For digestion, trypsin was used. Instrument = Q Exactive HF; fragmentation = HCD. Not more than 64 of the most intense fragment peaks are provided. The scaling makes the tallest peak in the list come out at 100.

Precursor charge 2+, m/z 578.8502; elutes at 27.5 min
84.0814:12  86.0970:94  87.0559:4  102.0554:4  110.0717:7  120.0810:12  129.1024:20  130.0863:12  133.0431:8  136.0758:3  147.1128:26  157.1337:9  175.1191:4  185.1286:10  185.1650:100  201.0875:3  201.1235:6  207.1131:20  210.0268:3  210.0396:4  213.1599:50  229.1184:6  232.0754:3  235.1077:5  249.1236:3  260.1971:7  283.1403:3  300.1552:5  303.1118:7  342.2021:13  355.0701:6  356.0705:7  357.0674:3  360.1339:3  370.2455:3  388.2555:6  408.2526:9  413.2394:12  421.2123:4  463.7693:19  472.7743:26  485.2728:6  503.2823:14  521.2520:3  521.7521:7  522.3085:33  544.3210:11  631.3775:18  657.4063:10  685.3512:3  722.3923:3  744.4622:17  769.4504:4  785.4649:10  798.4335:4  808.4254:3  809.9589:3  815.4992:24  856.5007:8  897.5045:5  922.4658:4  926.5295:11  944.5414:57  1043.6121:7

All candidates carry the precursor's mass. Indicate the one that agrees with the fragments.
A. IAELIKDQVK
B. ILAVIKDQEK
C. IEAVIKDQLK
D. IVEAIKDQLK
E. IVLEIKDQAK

Select D (IVEAIKDQLK).

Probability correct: 0.99
Matched peaks:
185.17	a2+
86.10	immonium L/I
944.54	y8+
213.16	b2+
522.31	y9++
147.11	y1+
472.77	y8++
815.50	y7+
129.10	y1-H2O+
463.77	y8-H2O++
631.38	y5+
744.46	y6+
503.28	y4+
342.20	b3+
130.09	y1-NH3+
84.08	immonium K-NH3
413.24	b4+
926.53	y8-H2O+
185.13	AI internal
408.25	y7++
157.13	AI-CO internal
1043.61	y9+
260.20	y2+
229.12	VE internal
388.26	y3+
485.27	y4-H2O+
201.12	VE-CO internal
897.50	b8+
300.16	VEA internal
102.06	immonium E
769.45	b7+
201.09	EA internal
370.25	y3-H2O+
Probable second peptide in the scan: AAC[Carbamidomethyl]AQLAGAGIR, charge 2, m/z 579.81; its peaks: y1+ 175.12, b3+ 303.11, y6+ 544.32, y7+ 657.41, y8+ 785.46, y9+ 856.50